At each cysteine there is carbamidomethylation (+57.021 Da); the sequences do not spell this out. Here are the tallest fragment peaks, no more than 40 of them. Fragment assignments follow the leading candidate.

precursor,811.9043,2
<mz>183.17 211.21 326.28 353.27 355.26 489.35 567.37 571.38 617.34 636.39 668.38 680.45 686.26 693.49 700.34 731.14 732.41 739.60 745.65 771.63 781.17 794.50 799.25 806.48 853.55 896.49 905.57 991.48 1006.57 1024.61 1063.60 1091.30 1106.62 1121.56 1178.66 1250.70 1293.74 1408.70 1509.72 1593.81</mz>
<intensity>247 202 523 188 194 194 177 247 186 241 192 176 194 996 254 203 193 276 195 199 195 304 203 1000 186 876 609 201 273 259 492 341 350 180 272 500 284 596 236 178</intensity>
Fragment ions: 489.35 [y5] | 636.39 [y6 +F] | 693.49 [y7 +G] | 806.48 [y8 +L] | 905.57 [y9 +V] | 1006.57 [y10 +T] | 1063.60 [y11 +G] | 1178.66 [y12 +D] | 1293.74 [y13 +D] | 1408.70 [y14 +D] | 1509.72 [y15 +T] | 617.34 [b6] | 700.34 [b7-H2O] | 1106.62 [a11]
First choice: ITDDDGTVLGFTGVGR
Confidence: 0.99
PTMs: none
Backbone bonds with an ion: 11 of 15
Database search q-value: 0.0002

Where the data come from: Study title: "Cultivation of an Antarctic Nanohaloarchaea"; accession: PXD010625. Digest: trypsin. Acquisition instrument: Orbitrap Fusion Lumos. Fragment m/z values are accurate only to about 0.5.